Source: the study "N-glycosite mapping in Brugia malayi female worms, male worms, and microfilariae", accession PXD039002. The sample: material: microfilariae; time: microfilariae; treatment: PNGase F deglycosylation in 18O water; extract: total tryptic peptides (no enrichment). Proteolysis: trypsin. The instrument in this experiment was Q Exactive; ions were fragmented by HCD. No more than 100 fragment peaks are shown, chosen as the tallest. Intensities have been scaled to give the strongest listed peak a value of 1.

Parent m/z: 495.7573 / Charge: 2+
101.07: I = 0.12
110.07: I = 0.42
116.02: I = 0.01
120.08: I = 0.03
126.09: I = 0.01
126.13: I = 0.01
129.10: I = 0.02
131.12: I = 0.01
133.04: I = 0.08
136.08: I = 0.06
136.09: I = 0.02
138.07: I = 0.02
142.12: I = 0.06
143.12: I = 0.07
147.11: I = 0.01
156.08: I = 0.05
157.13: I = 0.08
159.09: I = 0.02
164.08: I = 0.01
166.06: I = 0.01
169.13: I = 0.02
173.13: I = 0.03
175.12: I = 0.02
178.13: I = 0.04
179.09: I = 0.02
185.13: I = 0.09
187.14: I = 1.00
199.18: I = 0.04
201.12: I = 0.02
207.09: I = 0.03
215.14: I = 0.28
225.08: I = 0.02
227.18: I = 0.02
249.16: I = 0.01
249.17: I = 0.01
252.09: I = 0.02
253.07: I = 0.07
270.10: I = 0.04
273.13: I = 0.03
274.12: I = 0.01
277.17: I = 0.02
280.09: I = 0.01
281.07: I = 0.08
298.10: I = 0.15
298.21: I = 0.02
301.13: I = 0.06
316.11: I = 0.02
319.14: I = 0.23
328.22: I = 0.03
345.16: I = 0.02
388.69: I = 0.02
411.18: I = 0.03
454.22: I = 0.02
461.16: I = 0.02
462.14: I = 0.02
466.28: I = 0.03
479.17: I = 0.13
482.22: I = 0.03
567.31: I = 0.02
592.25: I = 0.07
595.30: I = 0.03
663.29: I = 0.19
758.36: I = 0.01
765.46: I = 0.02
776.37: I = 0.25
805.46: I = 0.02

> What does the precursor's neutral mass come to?
Result 989.500 Da; calc: (m/z − 1.00728) × 2.

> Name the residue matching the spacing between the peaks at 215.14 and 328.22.
Spacing 113.08 -> leucine or isoleucine (L/I), residue mass 113.08.

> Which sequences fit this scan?
TLIAIC[Carbamidomethyl]HY, probability 0.98

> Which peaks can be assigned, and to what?
319.14 y2; 479.17 y3; 592.25 y4; 663.29 y5; 776.37 y6; 388.69 y6++; 215.14 b2; 328.22 b3; 301.13 y2-H2O; 461.16 y3-H2O; 187.14 a2; 157.13 int(IA-CO); 185.13 int(IA); 199.18 int(LI-CO); 227.18 int(LI); 270.10 int(C[Carbamidomethyl]H-CO); 274.12 int(IC[Carbamidomethyl]); 298.10 int(C[Carbamidomethyl]H); 298.21 int(LIA); 345.16 int(AIC[Carbamidomethyl]); 411.18 int(IC[Carbamidomethyl]H); 482.22 int(AIC[Carbamidomethyl]H); 110.07 imm. H; 133.04 imm. C(cam); 136.08 imm. Y